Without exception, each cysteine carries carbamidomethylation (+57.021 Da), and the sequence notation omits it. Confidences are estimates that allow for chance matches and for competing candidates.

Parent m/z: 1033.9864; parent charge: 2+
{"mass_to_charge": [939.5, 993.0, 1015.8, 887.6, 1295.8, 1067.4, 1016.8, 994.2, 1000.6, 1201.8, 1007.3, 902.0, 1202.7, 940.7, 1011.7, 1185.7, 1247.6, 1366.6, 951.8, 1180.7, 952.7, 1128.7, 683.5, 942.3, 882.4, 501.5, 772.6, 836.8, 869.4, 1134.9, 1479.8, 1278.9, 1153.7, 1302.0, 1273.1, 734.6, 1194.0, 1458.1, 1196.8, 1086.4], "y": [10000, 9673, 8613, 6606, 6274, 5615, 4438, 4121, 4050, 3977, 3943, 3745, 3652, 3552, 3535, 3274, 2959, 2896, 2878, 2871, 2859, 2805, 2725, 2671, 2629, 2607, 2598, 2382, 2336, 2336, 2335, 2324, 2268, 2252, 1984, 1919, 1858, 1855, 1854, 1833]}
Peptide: (+26)-VFEVSLADLQGDEDNAYR - very low, 35%
Assigned peaks: 882.4: y7; 939.5: y8; 1067.4: y9; 1180.7: y10; 1295.8: y11; 1366.6: y12; 1479.8: y13; 501.5: b4; 772.6: b7; 887.6: b8; 1000.6: b9; 1128.7: b10; 1185.7: b11; 683.5: b6-H2O; 869.4: b8-H2O

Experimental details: In terms of species, the sample is from Arabidopsis thaliana. The protease here was trypsin. Instrument = LTQ Orbitrap Velos. The fragment scans are low resolution (about ±0.5 m/z).